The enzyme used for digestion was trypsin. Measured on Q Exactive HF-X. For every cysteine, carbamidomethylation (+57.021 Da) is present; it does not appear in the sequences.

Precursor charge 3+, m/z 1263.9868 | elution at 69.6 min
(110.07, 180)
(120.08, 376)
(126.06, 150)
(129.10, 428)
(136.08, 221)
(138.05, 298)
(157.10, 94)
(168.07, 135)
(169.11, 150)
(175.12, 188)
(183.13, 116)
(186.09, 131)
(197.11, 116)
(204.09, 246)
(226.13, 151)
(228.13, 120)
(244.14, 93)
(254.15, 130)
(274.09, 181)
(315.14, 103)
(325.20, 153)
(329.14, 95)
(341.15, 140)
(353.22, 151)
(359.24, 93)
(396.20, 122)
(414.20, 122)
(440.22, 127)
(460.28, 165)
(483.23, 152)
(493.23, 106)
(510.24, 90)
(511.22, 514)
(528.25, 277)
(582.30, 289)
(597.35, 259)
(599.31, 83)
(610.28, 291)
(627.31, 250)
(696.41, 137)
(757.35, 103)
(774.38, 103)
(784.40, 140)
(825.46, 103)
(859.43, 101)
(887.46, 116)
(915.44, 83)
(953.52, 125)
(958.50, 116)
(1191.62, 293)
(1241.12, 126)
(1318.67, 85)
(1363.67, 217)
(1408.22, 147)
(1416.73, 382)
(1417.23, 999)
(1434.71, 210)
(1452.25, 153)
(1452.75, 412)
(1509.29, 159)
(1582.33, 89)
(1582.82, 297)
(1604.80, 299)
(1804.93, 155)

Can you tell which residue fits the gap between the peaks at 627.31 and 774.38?
Observed 147.07, residue mass 147.07, matched to phenylalanine (F).

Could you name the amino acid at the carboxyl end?
R, arginine.

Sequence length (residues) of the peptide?
The peptide has 38 residues.

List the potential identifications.
VGAADNVFLAPVGVSAAMAMLSLGLAGDTHQEVHTALR, confident

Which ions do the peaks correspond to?
y28(2+) 13C: 1417.23
y29(2+) 13C: 1452.75
y28(2+): 1416.73
immonium F: 120.08
y15: 1604.80
y31(2+) 13C: 1582.82
y10: 1191.62
b7-NH3: 610.28
y5: 597.35
b7: 627.31
y12: 1363.67
y13: 1434.71
y1: 175.12
immonium H: 110.07
y4: 460.28
y17: 1804.93
y29(2+): 1452.25
int. PVGV: 353.22
y28-NH3(2+): 1408.22
y6: 696.41
y8: 953.52
b5: 414.20
b3: 228.13
b10: 958.50
b9: 887.46
b8: 774.38
b8-NH3: 757.35
y7: 825.46
int. DNV: 329.14
y3: 359.24
b6-H2O: 510.24
y31(2+): 1582.33
y26(2+): 1318.67